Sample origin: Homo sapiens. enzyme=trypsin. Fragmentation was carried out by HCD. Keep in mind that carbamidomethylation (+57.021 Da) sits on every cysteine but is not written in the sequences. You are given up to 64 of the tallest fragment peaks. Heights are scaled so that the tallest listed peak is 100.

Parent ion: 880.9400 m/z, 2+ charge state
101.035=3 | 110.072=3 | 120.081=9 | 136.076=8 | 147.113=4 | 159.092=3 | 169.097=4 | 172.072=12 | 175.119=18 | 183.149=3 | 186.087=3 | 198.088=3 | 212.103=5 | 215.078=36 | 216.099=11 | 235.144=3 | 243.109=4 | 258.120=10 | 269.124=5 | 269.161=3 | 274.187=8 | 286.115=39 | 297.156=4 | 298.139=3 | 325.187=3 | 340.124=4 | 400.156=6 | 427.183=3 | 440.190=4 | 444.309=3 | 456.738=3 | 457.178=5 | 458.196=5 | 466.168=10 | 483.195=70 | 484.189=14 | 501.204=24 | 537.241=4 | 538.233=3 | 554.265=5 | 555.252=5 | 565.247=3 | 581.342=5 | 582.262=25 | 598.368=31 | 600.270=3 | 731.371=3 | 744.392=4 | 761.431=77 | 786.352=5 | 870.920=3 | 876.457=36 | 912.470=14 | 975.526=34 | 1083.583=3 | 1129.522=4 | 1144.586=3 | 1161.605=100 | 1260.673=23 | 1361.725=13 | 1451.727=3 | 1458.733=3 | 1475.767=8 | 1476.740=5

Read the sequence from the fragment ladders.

The neutral mass calculated from the precursor m/z 880.9400 and charge 2+ is 1759.865 Da.

Reading the y ions from the C-terminus, with water plus a proton (19.018) as the start:
y1 175.119: +156.101 = R
y2 274.187: +99.068 = V
y? 598.368: +324.181 = a gap, left open
y? 761.431: +163.063 = Y
y? 876.457: +115.026 = D
y? 975.526: +99.069 = V
y? 1161.605: +186.079 = W
y? 1260.673: +99.068 = V
y? 1361.725: +101.052 = T
y? 1475.767: +114.042 = N
The whole peptide (MH+) lies 285.11 above the last y ion, matching a gap, left open

With a proton (1.007) as the starting point, the b ladder from the N-terminus reads:
b1 101.035: +100.028 = G with the terminal +43.01
b2 215.078: +114.043 = N
b3 286.115: +71.037 = A
b4 400.156: +114.041 = N
b5 501.204: +101.048 = T
b6 600.270: +99.066 = V
b7 786.352: +186.082 = W

Putting the steps together: (+43.01)-GNANTVWVDY[gap 324.181]VR. This is not a full sequence.

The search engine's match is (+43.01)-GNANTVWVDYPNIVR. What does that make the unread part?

324.181 Da is PNI, whose residues add up to 324.180.
Its calculated mass is 1759.864 Da, and the precursor gives 1759.865.

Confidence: 0.99
Peak identities:
175.12 y1
274.19 y2
598.37 y5
761.43 y6
876.46 y7
975.53 y8
1161.61 y9
1260.67 y10
1361.73 y11
1475.77 y12
101.04 b1
215.08 b2
286.12 b3
400.16 b4
501.20 b5
600.27 b6
786.35 b7
581.34 y5-17
1144.59 y9-17
1458.73 y12-17
483.20 b5-18
582.26 b6-18
258.12 a3
186.09 int NA
198.09 int NT-18
212.10 int PN
216.10 int NT
325.19 int PNI
136.08 imm(Y)
159.09 imm(W)